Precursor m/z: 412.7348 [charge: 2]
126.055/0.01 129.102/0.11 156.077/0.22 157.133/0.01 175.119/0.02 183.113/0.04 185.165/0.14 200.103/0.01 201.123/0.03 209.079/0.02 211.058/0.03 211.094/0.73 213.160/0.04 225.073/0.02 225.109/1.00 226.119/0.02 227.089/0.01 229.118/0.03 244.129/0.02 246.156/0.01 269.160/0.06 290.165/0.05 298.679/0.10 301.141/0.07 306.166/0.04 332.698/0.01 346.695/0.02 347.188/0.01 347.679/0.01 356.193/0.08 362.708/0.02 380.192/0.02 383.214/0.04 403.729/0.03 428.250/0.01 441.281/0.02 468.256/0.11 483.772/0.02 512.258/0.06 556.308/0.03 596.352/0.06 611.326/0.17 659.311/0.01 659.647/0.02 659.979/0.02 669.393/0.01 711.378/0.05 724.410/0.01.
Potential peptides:
* LDKAQIH (near certain)
Calculated monoisotopic mass: 823.4552 Da | Share of listed intensity explained: 26% | Backbone bonds with an ion: 6 of 6 | Neutral mass: 823.455 Da | Cleavage: one end was not made by the enzyme | Order taken from the database: none
Labelled peaks:
y1 156.077
a2 201.123
y4-17(2+) 226.119
b2 229.118
y2 269.160
y5-17(2+) 290.165
y5(2+) 298.679
y6-18(2+) 347.188
y6-17(2+) 347.679
y6(2+) 356.193
y3-17 380.192
p-18(2+) 403.729
b4 428.250
int. KAQI 441.281
y4 468.256
b5 556.308
y5 596.352
b6 669.393
y6 711.378

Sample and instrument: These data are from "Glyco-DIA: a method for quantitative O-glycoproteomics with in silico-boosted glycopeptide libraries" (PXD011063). The biological material was derived from Homo sapiens. Recorded for this sample: material: serum; depletion: top 12 abundant proteins depleted; extract: Jacalin lectin enrichment (T/Tn glycopeptides), high-pH fractionated. Proteins were subjected to digestion with trypsin. Fragmentation was carried out by HCD, with Orbitrap Fusion as the instrument.